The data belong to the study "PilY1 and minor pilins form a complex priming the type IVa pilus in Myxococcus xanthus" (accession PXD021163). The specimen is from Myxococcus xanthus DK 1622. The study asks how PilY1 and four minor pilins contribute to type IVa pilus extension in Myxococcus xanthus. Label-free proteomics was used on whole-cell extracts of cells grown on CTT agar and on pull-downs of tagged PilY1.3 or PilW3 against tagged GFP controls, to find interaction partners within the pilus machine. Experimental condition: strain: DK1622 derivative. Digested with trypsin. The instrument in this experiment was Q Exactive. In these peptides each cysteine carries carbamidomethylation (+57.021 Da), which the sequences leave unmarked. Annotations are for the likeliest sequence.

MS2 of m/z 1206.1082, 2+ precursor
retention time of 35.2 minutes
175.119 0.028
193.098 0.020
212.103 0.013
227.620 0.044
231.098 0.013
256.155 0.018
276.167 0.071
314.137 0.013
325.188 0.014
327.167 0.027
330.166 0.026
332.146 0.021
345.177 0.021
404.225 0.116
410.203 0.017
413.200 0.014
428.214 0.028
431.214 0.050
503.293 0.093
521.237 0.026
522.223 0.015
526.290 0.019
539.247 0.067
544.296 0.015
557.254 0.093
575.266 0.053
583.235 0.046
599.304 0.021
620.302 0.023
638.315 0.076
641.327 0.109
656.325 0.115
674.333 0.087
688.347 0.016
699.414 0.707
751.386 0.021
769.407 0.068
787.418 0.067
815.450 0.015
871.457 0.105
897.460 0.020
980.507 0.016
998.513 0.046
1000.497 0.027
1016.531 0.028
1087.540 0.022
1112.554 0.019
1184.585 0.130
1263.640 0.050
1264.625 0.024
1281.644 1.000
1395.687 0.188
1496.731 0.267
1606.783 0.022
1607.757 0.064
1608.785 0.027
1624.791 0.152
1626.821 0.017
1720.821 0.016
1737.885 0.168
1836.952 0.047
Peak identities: [(175.119, "y1 +R"), (276.167, "y2 +T"), (404.225, "y3 +Q"), (503.293, "y4 +V"), (699.414, "y6 +PV"), (871.457, "y8 +GD"), (1000.497, "y9 +E"), (1087.540, "y10 +S"), (1184.585, "y11 +P"), (1281.644, "y12 +P"), (641.327, "y12++"), (1395.687, "y13 +N"), (1496.731, "y14 +T"), (1624.791, "y15 +Q"), (1737.885, "y16 +L"), (1836.952, "y17 +V"), (345.177, "b4"), (575.266, "b6 +TE"), (674.333, "b7 +V"), (787.418, "b8 +L"), (1016.531, "b10 +QT"), (1263.640, "y12-H2O"), (1264.625, "y12-NH3"), (1606.783, "y15-H2O"), (1607.757, "y15-NH3"), (327.167, "b4-H2O"), (428.214, "b5-H2O"), (557.254, "b6-H2O"), (656.325, "b7-H2O"), (769.407, "b8-H2O"), (897.460, "b9-H2O"), (998.513, "b10-H2O"), (1112.554, "b11-H2O"), (212.103, "int. NP"), (231.098, "int. TE"), (314.137, "int. PSE"), (330.166, "int. TEV"), (332.146, "int. TTE"), (410.203, "int. TNPP"), (431.214, "int. VTTE"), (583.235, "int. PPSEGD")]
Rank 1: GSVTTEVLQTNPPSEGDPVVQTR
Estimated probability: 0.99
Could also be: -
Modifications: none | Calculated monoisotopic mass: 2410.1976 Da | Share of listed intensity explained: 89% | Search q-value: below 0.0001 | Taxon: Myxococcus xanthus | Order not shown by the fragments: G1-T4, T5-E6, G16-D17, P18-V19